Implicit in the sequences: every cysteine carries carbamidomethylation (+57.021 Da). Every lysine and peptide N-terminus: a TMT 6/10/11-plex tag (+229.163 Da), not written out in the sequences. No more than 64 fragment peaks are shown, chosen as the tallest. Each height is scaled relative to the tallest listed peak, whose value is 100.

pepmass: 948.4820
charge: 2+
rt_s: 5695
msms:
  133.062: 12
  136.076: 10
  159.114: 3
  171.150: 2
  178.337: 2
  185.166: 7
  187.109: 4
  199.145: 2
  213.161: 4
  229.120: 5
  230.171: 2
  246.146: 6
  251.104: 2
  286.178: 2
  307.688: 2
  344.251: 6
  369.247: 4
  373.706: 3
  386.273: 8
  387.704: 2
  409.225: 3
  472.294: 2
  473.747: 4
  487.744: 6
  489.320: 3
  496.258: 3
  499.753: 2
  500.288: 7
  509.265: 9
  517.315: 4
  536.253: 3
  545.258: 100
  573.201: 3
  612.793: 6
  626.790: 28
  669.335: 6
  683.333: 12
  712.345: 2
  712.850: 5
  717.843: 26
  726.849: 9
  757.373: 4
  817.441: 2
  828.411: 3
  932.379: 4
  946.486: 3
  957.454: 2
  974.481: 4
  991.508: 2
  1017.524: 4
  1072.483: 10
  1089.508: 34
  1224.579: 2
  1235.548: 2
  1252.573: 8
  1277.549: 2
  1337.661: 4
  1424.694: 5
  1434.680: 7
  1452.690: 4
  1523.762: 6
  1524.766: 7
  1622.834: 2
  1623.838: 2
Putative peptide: RMPCAEDYLSVVLN
Confidence: very strong, 99%
Lower-ranked matches: none
Molecular formula: C79[13C]4H135N20[15N]O25S2
Theoretical neutral mass: 1894.9484 Da
Taxon: Homo sapiens
Precursor neutral mass: 1894.949 Da
Order not shown by the fragments: P3-E6
Peak assignments:
545.258  b7 2+
1089.508  b7
626.790  b8 2+
717.843  b10-H2O 2+
683.333  b9 2+
133.062  y1
136.076  Imm-Y
1072.483  b7-NH3
726.849  b10 2+
1252.573  b8
386.273  b1
185.166  int VL-CO
1434.680  b10-H2O
500.288  b2-NH3
246.146  y2
1424.694  a10
229.120  y2-NH3
757.373  b4-NH3
187.109  int SV
974.481  b6
1452.690  b10
517.315  b2
213.161  int VL
159.114  int SV-CO
828.411  b5-NH3
489.320  a2
573.201  int PCAED
536.253  b7-H2O 2+
946.486  a6
1235.548  b8-NH3
230.171  whole tag
957.454  b6-NH3
286.178  int SVV
171.150  int VV-CO
1224.579  a8
199.145  int VV

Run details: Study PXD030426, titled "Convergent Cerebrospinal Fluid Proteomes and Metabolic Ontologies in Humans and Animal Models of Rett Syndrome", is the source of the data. Organisms in this study: Homo sapiens and Rattus norvegicus. The study compares proteomes of wild type and Mecp2 knockout rat cortex, hippocampus and cerebrospinal fluid at postnatal day 25, cerebrospinal fluid of Rett syndrome patients before and after recombinant IGF-1 treatment, and LUHMES neurons carrying Mecp2 knockout or disease-associated point mutations. Tissue and cell samples were TMT-labelled; cerebrospinal fluid was measured label-free. Only two TMT pooled runs are deposited here. enzyme=trypsin. The fragmentation method was HCD, and the measurements were made on Orbitrap Fusion Lumos.